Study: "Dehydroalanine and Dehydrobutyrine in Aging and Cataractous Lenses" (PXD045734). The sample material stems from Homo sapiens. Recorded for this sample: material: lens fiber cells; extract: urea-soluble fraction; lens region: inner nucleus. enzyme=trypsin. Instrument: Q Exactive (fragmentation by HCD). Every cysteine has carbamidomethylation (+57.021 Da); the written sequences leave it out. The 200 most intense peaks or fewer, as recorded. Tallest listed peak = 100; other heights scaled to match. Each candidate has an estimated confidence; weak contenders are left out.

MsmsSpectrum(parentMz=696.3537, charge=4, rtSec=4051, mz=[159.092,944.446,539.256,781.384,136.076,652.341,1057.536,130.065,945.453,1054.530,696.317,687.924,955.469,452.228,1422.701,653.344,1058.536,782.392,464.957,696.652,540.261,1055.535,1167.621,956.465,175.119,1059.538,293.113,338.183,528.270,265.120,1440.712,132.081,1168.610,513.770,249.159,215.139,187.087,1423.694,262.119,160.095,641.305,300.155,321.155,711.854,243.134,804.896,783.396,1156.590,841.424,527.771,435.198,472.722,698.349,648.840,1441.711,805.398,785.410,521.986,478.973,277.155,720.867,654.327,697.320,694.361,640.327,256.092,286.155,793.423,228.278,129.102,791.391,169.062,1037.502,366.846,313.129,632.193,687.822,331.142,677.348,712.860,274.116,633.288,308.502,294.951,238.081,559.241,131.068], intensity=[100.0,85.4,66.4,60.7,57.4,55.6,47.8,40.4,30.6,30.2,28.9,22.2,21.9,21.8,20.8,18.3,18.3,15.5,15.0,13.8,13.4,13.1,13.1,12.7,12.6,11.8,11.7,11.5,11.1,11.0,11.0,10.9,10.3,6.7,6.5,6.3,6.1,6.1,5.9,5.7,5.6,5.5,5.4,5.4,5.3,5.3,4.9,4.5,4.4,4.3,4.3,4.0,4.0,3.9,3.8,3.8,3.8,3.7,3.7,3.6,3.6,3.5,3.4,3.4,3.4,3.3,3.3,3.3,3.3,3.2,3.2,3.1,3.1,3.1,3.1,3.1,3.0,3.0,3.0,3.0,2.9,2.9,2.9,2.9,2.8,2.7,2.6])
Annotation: 136.076 imm(Y); 159.092 imm(W); 160.095 imm(W) isotope; 175.119 y1; 215.139 int(EI-CO); 243.134 int(EI); 249.159 int(LY-CO); 262.119 b2; 265.120 int(YE-CO); 274.116 int(SW); 277.155 int(LY); 286.155 int(WV); 293.113 int(YE); 300.155 int(LEG); 313.129 int(GSW-H2O); 321.155 b5 2+; 331.142 int(GSW); 338.183 y2; 435.198 y3-NH3; 452.228 y3; 472.722 y7 2+; 527.771 b9 2+; 539.256 y4; 540.261 y4 isotope; 640.327 b11-NH3 2+; 641.305 b5; 648.840 b11 2+; 652.341 y5; 653.344 y5 isotope; 677.348 b12 2+; 711.854 b13-H2O 2+; 720.867 b13 2+; 781.384 y6; 782.392 y6 isotope; 783.396 y6 2nd isotope; 804.896 b14-H2O 2+; 805.398 b14-H2O 2+ isotope; 841.424 b7; 944.446 y7; 945.453 y7 isotope; 955.469 b8; 956.465 b8 isotope; 1037.502 b9-NH3; 1054.530 b9; 1055.535 b9 isotope; 1057.536 y8; 1058.536 y8 isotope; 1059.538 y8 2nd isotope; 1156.590 y9; 1167.621 b10; 1422.701 b13-H2O; 1423.694 b13-H2O isotope; 1440.712 b13; 1441.711 b13 isotope
Candidates: {"FNEIHSLNVLEGSWVLYELSNYR": "firm"}
Modified residues: none; Molecular formula: C128H188N32O38; Calculated monoisotopic mass: 2781.3762 Da; Error: +3.4 ppm; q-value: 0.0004; Observed mass: 2781.386 Da